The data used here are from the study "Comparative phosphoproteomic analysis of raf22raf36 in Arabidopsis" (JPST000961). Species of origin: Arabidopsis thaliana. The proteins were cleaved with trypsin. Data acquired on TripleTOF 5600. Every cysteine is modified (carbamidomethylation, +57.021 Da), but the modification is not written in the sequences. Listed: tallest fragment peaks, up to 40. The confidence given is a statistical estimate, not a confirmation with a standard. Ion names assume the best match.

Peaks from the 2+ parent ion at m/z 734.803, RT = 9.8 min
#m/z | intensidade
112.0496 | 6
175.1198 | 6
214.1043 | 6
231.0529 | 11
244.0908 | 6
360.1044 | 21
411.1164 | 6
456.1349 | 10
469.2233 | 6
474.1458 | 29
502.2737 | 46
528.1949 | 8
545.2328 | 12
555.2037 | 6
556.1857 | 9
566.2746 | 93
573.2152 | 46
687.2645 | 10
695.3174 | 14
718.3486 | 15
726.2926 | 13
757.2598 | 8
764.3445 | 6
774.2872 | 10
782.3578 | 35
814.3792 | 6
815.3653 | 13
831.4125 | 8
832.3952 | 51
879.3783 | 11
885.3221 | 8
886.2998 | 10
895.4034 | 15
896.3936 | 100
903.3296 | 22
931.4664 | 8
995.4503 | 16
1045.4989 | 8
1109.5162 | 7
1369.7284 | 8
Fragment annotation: 175.12: y1, 469.22: y3, 566.27: y4, 695.32: y5, 782.36: y6, 896.39: y7, 995.45: y8, 1109.52: y9, 360.10: b3, 474.15: b4, 573.22: b5, 687.26: b6, 774.29: b7, 903.33: b8, 502.27: y4-64, 718.35: y6-64, 764.34: y6-18, 832.40: y7-64, 879.38: y7-17, 931.47: y8-64, 456.13: b4-18, 555.20: b5-18, 556.19: b5-17, 757.26: b7-17, 885.32: b8-18, 886.30: b8-17, 726.29: precursor-17^2+, 244.09: internal EN
Ranked matches: {"DDENVNSQ[Deamidated]PFM[Oxidation]R": "98%"}
Elemental formula: C59H89N17O25S
Bonds covered: 8 of 11
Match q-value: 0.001
Precursor neutral mass: 1467.591 Da
Residues the ladder does not order: D1-E3, F10-M11